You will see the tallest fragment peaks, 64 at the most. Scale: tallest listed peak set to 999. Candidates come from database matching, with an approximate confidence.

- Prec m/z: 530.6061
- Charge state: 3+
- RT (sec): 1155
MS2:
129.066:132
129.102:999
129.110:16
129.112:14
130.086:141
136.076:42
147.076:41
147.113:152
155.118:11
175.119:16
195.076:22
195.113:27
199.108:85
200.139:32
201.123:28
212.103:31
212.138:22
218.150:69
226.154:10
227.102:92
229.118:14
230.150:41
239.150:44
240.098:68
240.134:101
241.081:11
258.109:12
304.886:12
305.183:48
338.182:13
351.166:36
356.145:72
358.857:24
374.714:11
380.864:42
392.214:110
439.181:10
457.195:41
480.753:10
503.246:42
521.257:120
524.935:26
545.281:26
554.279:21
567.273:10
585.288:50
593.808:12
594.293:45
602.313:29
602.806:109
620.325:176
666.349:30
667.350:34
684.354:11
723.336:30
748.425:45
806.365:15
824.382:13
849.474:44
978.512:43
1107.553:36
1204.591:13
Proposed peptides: {"EQKPEETKVESSAK": "near certain"}
Elemental formula: C66H112N18O27
Cleavages seen: 12 of 13
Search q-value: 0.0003
Observed mass: 1588.796 Da
Explained peaks: 129.102 y1-H2O; 620.325 y6; 147.113 y1; 130.086 y1-NH3; 521.257 y5; 392.214 y4; 602.806 y11^2; 227.102 internal PE; 199.108 internal PE-CO; 356.145 internal PEE; 218.150 y2; 240.098 b2-H2O; 585.288 internal PEETK; 305.183 y3; 748.425 y7; 594.293 b5-H2O; 849.474 y8; 978.512 y9; 503.246 y5-H2O; 457.195 internal PEET; 230.150 internal TK; 1107.553 y10; 200.139 y2-H2O; 723.336 b6-H2O; 602.313 y6-H2O; 201.123 y2-NH3; 524.935 precursor-NH3^3; 212.138 internal TK-H2O; 554.279 y10^2; 229.118 internal VE; 824.382 b7-H2O; 258.109 b2; 593.808 y11-H2O^2; 684.354 internal PEETKV; 374.714 y7^2; 241.081 b2-NH3; 226.154 internal KP; 480.753 y9-H2O^2

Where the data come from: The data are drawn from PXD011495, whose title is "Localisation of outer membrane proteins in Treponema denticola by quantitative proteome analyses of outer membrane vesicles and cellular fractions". Species of origin: Treponema denticola ATCC 35405. Digestion enzyme: trypsin. How were the spectra acquired? On Q Exactive, using HCD.